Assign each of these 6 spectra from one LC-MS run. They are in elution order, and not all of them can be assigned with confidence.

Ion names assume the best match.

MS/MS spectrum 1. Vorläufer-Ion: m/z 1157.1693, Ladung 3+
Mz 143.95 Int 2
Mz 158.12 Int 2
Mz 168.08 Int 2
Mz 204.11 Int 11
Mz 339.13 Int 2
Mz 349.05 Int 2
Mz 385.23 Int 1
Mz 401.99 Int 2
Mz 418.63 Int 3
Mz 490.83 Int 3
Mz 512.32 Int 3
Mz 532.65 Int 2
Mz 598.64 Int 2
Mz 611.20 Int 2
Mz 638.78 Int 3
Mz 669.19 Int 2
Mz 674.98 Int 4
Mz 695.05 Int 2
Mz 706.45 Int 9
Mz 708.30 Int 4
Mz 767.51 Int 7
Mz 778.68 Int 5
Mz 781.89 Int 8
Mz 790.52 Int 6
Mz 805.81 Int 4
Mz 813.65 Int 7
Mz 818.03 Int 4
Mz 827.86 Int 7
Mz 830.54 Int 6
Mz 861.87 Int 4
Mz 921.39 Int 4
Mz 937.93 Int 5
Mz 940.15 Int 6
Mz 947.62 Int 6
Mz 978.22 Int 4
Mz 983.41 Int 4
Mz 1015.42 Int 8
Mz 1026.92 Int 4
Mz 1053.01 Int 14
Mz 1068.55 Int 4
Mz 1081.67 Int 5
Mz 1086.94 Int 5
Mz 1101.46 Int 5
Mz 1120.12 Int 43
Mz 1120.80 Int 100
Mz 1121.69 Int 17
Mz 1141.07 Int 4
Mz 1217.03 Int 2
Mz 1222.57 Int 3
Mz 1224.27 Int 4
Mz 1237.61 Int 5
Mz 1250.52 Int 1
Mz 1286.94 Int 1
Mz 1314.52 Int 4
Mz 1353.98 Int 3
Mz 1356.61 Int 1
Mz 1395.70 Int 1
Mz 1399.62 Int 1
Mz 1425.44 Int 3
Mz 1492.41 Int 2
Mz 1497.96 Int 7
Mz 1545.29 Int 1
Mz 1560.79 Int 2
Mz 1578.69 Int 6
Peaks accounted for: no ion series assigned
Call: unassigned

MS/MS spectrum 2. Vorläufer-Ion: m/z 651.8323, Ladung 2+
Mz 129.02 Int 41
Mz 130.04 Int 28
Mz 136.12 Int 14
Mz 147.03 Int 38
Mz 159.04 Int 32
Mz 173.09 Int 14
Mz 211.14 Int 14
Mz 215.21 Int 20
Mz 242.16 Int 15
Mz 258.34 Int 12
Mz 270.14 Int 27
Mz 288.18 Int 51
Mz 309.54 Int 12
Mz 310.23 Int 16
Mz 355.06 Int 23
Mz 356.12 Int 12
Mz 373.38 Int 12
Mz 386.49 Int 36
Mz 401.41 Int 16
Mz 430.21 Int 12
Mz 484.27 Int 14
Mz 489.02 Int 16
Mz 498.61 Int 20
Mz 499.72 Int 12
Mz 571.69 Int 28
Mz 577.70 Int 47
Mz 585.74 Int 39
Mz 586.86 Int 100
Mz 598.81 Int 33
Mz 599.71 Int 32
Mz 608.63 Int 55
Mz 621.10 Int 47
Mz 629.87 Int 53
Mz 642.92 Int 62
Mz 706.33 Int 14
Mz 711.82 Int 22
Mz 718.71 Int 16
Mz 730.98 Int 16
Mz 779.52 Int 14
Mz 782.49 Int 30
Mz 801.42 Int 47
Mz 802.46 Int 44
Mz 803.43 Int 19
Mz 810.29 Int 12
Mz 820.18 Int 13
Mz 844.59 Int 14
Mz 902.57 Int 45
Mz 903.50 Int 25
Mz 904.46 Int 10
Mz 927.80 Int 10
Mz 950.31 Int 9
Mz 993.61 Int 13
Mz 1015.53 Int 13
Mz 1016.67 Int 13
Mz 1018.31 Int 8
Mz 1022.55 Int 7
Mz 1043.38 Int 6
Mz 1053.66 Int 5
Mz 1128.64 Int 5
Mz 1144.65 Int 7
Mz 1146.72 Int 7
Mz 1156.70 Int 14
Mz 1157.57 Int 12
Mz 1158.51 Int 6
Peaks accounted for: no ion series assigned
Call: no reliable match

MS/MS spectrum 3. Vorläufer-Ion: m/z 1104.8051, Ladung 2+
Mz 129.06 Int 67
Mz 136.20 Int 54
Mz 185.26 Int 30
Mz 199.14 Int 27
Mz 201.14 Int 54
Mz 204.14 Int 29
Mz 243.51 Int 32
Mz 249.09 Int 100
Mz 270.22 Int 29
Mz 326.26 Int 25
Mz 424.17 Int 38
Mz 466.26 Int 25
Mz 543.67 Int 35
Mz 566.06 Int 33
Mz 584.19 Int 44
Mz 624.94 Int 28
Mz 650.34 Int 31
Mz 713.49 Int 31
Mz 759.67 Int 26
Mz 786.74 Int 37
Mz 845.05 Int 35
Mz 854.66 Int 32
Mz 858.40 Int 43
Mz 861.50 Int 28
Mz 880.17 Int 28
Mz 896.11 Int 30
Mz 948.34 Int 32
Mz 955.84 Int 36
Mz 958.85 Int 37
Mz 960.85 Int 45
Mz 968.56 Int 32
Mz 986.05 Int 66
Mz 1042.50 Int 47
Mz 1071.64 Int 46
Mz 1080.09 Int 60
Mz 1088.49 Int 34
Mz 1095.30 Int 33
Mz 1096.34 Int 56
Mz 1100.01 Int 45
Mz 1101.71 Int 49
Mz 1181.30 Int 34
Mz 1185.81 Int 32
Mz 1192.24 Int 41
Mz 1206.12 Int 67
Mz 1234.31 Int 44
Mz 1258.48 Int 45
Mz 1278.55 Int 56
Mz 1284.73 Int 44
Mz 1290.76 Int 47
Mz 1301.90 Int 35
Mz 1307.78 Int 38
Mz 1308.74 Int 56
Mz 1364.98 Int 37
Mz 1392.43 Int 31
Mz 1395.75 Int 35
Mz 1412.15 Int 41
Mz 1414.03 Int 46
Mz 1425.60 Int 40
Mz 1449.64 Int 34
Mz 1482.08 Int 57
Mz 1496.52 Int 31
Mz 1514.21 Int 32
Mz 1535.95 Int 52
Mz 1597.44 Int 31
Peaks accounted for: no ion series assigned
Call: none found

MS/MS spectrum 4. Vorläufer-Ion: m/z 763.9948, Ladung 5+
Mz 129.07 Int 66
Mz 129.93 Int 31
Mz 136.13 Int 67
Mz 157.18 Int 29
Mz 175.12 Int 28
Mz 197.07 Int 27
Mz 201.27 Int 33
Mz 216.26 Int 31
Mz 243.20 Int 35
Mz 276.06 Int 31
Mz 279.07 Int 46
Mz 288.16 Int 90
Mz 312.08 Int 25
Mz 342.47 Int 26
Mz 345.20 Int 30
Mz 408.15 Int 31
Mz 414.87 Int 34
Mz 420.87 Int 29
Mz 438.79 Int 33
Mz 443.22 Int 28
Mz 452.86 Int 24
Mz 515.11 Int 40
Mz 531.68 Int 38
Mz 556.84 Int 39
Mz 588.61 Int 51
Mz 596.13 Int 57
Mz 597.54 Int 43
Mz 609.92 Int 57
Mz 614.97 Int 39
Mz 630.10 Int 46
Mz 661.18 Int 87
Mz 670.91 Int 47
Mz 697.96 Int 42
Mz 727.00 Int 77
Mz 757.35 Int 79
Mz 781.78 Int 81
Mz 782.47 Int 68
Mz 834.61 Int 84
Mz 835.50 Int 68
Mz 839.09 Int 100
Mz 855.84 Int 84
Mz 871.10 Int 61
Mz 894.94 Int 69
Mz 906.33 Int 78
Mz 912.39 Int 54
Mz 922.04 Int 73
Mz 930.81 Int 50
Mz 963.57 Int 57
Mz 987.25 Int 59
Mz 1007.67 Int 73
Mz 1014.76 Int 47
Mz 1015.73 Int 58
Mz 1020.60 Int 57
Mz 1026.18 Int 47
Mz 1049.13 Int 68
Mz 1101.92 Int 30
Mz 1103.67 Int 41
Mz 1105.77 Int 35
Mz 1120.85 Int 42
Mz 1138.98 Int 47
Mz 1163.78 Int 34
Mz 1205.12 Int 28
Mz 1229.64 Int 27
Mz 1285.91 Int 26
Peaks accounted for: no ion series assigned
Call: unknown

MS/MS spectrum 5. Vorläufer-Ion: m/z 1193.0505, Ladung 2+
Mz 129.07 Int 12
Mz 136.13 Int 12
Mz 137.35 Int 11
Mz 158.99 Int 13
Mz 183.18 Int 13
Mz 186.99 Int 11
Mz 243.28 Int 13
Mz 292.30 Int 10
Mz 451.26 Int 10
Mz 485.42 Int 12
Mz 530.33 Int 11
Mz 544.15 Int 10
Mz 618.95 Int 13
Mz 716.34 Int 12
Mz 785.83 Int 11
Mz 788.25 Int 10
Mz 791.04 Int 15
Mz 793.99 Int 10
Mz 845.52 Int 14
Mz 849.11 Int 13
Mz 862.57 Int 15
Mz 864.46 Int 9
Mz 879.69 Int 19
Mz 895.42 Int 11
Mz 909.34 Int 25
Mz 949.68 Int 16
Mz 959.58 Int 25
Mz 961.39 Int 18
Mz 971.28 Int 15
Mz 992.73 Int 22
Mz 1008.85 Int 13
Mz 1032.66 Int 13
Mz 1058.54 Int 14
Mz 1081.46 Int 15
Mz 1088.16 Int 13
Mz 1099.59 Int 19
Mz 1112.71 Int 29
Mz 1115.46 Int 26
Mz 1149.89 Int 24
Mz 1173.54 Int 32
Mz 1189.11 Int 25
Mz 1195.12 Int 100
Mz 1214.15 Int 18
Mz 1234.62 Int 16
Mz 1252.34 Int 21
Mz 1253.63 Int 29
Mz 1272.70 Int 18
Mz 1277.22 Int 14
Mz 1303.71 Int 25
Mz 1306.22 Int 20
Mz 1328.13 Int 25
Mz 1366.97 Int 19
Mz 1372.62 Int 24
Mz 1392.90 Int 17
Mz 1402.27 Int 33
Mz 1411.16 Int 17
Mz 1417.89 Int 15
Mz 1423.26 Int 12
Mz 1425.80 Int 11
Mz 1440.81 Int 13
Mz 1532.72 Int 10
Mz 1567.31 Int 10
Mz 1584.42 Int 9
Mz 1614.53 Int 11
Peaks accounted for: no ion series assigned
Call: unknown

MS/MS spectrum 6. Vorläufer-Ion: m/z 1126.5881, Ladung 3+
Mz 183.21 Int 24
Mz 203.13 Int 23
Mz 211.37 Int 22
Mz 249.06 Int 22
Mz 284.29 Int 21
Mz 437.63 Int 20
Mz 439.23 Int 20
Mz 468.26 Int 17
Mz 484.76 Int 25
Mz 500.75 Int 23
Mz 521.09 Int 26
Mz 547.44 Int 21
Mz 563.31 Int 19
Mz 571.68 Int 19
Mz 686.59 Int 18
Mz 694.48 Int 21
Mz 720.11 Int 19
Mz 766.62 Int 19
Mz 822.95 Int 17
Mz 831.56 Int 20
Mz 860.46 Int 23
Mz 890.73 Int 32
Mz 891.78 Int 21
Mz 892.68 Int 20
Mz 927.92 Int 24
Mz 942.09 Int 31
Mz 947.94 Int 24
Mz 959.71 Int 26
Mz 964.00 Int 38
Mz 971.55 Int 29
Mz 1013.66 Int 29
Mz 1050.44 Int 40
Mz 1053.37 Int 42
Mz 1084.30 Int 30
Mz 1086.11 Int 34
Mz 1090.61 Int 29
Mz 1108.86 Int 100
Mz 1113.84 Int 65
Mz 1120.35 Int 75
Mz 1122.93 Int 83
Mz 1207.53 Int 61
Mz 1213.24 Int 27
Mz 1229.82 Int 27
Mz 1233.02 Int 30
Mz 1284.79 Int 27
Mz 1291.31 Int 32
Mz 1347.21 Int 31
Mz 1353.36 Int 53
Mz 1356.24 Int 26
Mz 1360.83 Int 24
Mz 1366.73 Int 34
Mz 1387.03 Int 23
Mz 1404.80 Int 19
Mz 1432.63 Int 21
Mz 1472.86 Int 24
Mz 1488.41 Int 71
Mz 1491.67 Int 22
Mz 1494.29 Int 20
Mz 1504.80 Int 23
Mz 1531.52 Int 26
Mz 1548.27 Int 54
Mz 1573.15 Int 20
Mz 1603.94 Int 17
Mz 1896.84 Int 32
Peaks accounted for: no ion series assigned
Call: no peptide assigned

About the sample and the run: The analysed material came from Mus musculus. The study maps proteins that bind the glutamate receptor delta-1 (GluD1) at developing synapses, to explain how it organises inhibitory synapses. GluD1 was immunoprecipitated from synaptic membrane fractions of postnatal day 15 mouse brains in three independent replicates, each compared with a control pull-down using total rabbit IgG. Sample details: strain: Swiss; material: brain synaptic membrane fraction; time: postnatal day 15; extract: immunoprecipitation, on-bead tryptic digest. The sample was digested using trypsin. Spectra were acquired by HCD fragmentation; the instrument was Orbitrap Fusion Lumos. Low-resolution MS/MS; allow 0.5 m/z on fragment masses.